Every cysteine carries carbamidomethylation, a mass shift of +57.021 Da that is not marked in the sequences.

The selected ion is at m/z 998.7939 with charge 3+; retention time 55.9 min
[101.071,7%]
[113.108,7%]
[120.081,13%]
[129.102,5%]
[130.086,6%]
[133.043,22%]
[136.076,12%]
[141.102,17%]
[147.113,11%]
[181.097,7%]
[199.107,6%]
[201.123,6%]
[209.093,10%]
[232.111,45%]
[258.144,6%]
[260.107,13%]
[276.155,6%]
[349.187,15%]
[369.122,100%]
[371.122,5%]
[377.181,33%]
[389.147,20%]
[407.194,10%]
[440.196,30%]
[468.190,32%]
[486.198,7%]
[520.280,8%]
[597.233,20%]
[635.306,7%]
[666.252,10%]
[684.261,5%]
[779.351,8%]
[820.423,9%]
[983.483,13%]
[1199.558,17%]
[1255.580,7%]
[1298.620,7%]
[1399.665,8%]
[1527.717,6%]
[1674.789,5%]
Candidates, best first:
1. EPCVESLVS[Formyl]QYFQTVTDYGKDLMEK (75%)
2. EPCVES[Formyl]LVSQYFQTVTDYGKDLMEK (10%)
Interpreted peaks, taking the likeliest candidate: 369.122 (b3-H2O) | 232.111 (internal CV-CO) | 377.181 (internal FQT) | 468.190 (b4-H2O) | 133.043 (immonium C(cam)) | 597.233 (b5-H2O) | 389.147 (internal CVE) | 1199.558 (y10) | 349.187 (internal YGK) | 260.107 (internal CV) | 120.081 (immonium F) | 983.483 (y8) | 136.076 (immonium Y) | 147.113 (y1) | 209.093 (b2-H2O) | 407.194 (y3) | 820.423 (y7) | 520.280 (y4) | 1399.665 (y12) | 486.198 (b4) | 1298.620 (y11) | 635.306 (y5) | 101.071 (immonium Q) | 130.086 (y1-NH3) | 199.107 (a2) | 276.155 (y2) | 258.144 (y2-H2O) | 201.123 (internal SL) | 1527.717 (y13) | 1674.789 (y14) | 684.261 (b6-H2O) | 129.102 (y1-H2O)

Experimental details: The biological source of the sample is Homo sapiens. The sample: material: HDL from plasma; clinical group: healthy control (potential kidney donor). The proteins were cleaved with trypsin. The peptides were measured on Q Exactive.